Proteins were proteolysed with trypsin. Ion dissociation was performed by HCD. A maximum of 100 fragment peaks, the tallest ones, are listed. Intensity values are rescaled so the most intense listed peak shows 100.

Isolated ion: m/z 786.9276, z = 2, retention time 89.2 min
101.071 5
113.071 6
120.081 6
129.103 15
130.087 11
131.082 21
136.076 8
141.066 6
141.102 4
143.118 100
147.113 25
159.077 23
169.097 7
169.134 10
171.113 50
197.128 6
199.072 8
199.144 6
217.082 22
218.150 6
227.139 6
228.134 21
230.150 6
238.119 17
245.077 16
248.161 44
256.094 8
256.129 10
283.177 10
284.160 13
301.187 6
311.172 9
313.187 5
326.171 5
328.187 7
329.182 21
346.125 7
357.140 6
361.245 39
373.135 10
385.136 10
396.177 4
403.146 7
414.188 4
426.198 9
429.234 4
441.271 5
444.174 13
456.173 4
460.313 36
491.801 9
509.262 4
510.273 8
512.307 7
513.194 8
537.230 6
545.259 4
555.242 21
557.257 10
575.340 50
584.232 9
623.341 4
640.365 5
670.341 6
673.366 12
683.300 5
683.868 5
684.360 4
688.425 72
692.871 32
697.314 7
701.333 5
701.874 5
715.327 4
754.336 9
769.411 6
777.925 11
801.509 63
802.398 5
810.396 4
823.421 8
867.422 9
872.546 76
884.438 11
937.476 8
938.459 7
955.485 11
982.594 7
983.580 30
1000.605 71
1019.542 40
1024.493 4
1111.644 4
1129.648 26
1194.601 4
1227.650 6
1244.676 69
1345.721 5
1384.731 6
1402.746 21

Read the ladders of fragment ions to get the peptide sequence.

Precursor (2+) at m/z 786.9276: neutral mass 1571.841 Da.

y series, reading in from the C-terminus, initial value water plus a proton (19.018):
y1 147.113: +128.095 = K
y2 248.161: +101.048 = T
y3 361.245: +113.084 = L/I
y4 460.313: +99.068 = V
y5 575.340: +115.027 = D
y6 688.425: +113.085 = L/I
y7 801.509: +113.084 = L/I
y8 872.546: +71.037 = A
y9 1000.605: +128.059 = Q
y10 1129.648: +129.043 = E
y11 1244.676: +115.028 = a gap consistent with D
y12 1345.721: +101.045 = T
y13 1402.746: +57.025 = G
From the final y ion to the full peptide (MH+): 170.10 = perhaps A + V, or G + L/I (order unknown)

b ions, from the N-terminus, starting at a proton (1.007):
b2 171.113: +170.106 = perhaps A + V, or G + L/I (order unknown)
b3 228.134: +57.021 = G
b4 329.182: +101.048 = T

These singly charged ions give only part of the sequence: [170.106]GT[115.028]EQALLDVLTK. Any L could be I.

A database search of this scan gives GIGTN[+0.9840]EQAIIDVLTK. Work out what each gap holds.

GI weighs 170.106, for the gap of 170.106.
N[+0.9840] weighs 115.027, for the gap of 115.028.
The peptide's calculated mass is 1571.841 Da.

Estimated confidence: 99%
Assigned peaks: 147.11: y1 | 248.16: y2 | 361.25: y3 | 460.31: y4 | 575.34: y5 | 688.43: y6 | 801.51: y7 | 872.55: y8 | 1000.61: y9 | 1129.65: y10 | 1244.68: y11 | 1345.72: y12 | 673.37: y12²⁺ | 1402.75: y13 | 701.87: y13²⁺ | 171.11: b2 | 228.13: b3 | 329.18: b4 | 129.10: y1-H2O | 130.09: y1-NH3 | 230.15: y2-H2O | 982.59: y9-H2O | 983.58: y9-NH3 | 491.80: y9-H2O²⁺ | 1111.64: y10-H2O | 1227.65: y11-NH3 | 1384.73: y13-H2O | 692.87: y13-H2O²⁺ | 311.17: b4-H2O | 426.20: b5-H2O | 555.24: b6-H2O | 683.30: b7-H2O | 754.34: b8-H2O | 867.42: b9-H2O | 1194.60: b12-H2O | 143.12: a2 | 301.19: a4 | 777.93: precursor-H2O²⁺ | 131.08: GT-CO internal | 141.07: GT-H2O internal | 159.08: GT internal | 199.07: TN[+0.9840]-H2O internal | 217.08: TN[+0.9840] internal | 245.08: N[+0.9840]E internal | 313.19: QAI internal | 328.19: IDV internal | 346.13: TN[+0.9840]E internal | 373.14: N[+0.9840]EQ internal | 403.15: GTN[+0.9840]E internal | 429.23: DVLT internal | 441.27: IIDV internal | 444.17: N[+0.9840]EQA internal | 101.07: immonium Q